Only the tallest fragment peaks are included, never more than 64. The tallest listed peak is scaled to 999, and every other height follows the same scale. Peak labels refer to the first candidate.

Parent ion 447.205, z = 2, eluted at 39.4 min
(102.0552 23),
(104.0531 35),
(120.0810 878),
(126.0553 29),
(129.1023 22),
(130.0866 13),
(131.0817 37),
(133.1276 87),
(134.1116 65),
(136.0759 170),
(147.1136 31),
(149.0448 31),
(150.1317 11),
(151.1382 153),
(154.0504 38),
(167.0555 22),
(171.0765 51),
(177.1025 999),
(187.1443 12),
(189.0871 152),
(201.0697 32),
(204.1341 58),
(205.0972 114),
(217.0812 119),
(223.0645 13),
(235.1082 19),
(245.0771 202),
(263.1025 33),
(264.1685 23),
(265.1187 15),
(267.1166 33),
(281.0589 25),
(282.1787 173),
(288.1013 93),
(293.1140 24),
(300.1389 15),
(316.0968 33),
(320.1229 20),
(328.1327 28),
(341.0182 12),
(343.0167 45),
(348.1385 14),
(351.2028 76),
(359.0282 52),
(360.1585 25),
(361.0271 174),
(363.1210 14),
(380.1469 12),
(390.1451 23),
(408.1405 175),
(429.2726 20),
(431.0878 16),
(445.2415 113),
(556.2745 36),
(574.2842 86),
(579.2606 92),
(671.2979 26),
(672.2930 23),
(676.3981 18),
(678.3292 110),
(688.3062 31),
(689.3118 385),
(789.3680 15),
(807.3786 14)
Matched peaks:
  151.1382 y1
  282.1787 y2
  445.2415 y3
  574.2842 y4
  689.3118 y5
  205.0972 b2
  320.1229 b3
  133.1276 y1-H2O
  134.1116 y1-NH3
  264.1685 y2-H2O
  556.2745 y4-H2O
  671.2979 y5-H2O
  177.1025 a2
  217.0812 internal DE-CO
  235.1082 internal FD-CO
  245.0771 internal DE
  263.1025 internal FD
  265.1187 internal EY-CO
  293.1140 internal EY
  408.1405 internal DEY
  102.0552 imm. E
  104.0531 imm. M
  120.0810 imm. F
  136.0759 imm. Y
Likeliest peptide: GFDEYMK(+4) - very high
PTMs: a SILAC label on K7
Protein: Fatty acid-binding protein 5 (FABP5, Q01469)
Protein's organism: Homo sapiens
Measured neutral mass: 892.395 Da
Residues the ladder does not order: G1-F2

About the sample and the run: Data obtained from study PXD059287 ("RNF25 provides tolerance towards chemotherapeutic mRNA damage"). This one is from Homo sapiens. Recorded for this sample: strain: HAP1; material: cells; dose: 5 µM; time: 4 hours; extract: diGly (ubiquitin remnant) peptide enrichment. Protein digestion was performed with trypsin. MS/MS on Q Exactive Plus, fragmentation by HCD.